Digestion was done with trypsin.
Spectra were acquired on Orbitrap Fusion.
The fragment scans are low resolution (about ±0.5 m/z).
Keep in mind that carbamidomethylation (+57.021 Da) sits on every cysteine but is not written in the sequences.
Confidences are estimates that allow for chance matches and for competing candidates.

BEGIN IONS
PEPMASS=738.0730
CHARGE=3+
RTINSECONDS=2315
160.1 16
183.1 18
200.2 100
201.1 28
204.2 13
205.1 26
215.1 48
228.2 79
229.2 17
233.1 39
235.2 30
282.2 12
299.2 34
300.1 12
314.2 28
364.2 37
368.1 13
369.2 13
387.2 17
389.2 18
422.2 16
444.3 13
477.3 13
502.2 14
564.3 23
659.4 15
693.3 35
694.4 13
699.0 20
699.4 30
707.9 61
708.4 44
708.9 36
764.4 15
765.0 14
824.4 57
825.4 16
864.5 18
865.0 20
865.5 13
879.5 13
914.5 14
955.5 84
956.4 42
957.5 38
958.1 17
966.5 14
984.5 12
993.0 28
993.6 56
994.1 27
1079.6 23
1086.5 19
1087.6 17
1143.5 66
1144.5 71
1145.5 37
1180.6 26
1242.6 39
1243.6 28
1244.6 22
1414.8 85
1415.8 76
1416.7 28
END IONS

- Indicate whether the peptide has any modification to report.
  Modifications to report: none.

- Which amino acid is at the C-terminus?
  K, that is, lysine.

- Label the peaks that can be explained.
  200.2: a2, 1414.8: y12, 228.2: b2, 1415.8: y12 iso1, 707.9: y12^2, 299.2: b3, 993.0: y18^2, 1180.6: y10, 1079.6: y9, 865.0: y15^2, 699.0: y12-H2O^2, 659.4: y11^2, 764.4: y13^2, 966.5: y8, 369.2: b4-NH3, 368.1: b4-H2O, 282.2: b3-NH3

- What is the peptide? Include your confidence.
  NLASVSLIPHTIEVTNFQTK [0.99]